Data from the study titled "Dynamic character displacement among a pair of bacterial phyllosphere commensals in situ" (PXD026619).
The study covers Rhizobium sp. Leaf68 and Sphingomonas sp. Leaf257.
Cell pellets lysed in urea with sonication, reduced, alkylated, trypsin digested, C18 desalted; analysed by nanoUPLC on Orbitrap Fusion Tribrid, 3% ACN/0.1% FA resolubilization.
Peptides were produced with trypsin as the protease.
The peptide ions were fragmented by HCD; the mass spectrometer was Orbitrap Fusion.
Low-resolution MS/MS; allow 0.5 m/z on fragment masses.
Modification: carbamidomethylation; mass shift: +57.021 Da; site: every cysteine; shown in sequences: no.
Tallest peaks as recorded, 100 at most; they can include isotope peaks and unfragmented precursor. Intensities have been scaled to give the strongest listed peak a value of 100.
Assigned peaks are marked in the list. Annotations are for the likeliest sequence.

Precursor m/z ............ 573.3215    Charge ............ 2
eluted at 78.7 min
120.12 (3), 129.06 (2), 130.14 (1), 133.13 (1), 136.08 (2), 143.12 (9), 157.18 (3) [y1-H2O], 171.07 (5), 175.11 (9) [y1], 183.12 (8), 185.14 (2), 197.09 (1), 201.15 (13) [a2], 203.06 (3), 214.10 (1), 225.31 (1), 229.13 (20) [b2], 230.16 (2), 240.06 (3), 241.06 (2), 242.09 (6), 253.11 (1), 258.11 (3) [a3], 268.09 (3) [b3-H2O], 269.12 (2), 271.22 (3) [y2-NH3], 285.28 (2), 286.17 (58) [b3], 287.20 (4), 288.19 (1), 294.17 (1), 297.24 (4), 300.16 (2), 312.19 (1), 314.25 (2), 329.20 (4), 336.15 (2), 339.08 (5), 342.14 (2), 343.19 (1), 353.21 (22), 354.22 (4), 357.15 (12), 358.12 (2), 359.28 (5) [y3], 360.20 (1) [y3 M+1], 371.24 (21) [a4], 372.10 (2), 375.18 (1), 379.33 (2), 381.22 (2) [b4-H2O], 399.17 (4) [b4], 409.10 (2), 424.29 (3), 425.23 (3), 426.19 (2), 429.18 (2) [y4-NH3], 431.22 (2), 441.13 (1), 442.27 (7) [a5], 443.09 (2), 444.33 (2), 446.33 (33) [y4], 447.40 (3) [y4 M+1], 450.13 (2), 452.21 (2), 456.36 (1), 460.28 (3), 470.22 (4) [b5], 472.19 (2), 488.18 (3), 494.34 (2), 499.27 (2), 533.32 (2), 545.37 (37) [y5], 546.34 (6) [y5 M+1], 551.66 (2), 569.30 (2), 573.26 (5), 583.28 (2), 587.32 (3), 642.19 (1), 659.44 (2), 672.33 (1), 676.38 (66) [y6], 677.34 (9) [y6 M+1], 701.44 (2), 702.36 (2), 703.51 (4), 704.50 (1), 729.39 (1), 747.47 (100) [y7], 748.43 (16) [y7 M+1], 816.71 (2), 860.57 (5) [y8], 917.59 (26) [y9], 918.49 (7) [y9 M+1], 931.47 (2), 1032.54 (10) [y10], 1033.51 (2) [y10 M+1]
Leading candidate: LDGLAMVSAIR - 99%
Calculated monoisotopic mass: 1144.6274 Da
Precursor error: +0.9 ppm
Cleavages seen: 9 of 10
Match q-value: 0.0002
Observed mass: 1144.628 Da
Order not shown by the fragments: A9-I10